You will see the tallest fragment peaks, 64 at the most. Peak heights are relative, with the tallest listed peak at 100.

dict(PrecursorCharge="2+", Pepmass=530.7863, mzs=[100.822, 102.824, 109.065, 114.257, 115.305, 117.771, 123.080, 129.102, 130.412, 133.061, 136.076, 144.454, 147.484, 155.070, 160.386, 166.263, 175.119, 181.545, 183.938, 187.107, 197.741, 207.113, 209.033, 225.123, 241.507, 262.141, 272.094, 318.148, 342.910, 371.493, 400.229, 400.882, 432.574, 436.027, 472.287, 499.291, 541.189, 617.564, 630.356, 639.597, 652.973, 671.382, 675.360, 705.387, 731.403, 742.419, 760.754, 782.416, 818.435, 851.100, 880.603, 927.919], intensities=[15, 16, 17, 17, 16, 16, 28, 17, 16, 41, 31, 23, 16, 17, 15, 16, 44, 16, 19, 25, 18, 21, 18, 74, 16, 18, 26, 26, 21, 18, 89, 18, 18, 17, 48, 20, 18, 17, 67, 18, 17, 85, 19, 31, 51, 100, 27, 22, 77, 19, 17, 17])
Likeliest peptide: [+42.0106]-TVSTSAPTVR
Chance of being right: 99%
Modifications: acetylation on the N-terminus
Formula: C44H77N13O17
Monoisotopic mass: 1059.5560 Da
Mass error: +1.9 ppm
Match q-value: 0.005
From protein: Porphobilinogen deaminase (hemC, P73660)
Residues: 2-11
Neutral mass: 1059.558 Da
Peak assignments: {"y1": 175.119, "b2-H2O": 225.123, "y4": 472.287, "y6": 630.356, "y7": 731.403, "y8": 818.435}

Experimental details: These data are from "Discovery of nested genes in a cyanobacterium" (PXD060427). The sample material stems from Synechocystis sp. PCC 6803. The proteins had been digested by trypsin. Mass spectrometer: Q Exactive HF. Note that fragments of known charge are reported as if singly charged.